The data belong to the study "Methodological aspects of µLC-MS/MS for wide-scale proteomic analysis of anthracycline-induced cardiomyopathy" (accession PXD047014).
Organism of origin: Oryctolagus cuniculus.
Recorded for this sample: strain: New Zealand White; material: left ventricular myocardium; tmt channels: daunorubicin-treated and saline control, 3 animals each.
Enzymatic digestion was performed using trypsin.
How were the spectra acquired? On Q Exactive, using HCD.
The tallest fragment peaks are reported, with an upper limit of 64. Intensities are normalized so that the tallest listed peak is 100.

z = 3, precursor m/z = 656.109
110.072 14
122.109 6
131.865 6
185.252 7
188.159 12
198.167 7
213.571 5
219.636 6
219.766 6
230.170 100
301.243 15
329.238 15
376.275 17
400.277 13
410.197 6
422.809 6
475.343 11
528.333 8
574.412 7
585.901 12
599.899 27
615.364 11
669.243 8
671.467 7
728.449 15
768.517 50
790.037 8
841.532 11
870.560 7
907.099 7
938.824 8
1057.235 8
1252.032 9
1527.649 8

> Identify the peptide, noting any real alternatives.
{"(+229.16)-VAGASLLK(+229.16)PPVVK(+229.16)": 0.99}

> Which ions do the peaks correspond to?
376.275 [y1], 475.343 [y2], 574.412 [y3], 671.467 [y4], 768.517 [y5], 329.238 [b1], 400.277 [b2], 528.333 [b4], 615.364 [b5], 728.449 [b6], 841.532 [b7], 599.899 [b8^2], 301.243 [a1], 230.170 [tag ion]